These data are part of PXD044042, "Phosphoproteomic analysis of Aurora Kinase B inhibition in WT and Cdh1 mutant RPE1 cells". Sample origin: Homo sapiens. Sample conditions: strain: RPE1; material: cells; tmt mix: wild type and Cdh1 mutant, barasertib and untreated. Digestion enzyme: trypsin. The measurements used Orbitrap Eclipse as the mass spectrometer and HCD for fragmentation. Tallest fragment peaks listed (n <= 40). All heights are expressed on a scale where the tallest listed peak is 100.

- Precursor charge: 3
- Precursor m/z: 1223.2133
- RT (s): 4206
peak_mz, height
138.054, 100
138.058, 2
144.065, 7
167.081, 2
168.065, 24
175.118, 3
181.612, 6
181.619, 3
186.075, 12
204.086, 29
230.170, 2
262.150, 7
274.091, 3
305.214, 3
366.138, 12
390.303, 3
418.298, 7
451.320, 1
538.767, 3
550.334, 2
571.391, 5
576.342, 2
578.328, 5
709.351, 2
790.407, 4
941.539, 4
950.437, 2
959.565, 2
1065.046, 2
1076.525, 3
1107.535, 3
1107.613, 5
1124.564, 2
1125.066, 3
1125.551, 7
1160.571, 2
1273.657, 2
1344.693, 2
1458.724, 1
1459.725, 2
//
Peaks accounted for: none made
Proposed peptide: no peptide assigned
Precursor neutral mass: 3666.618 Da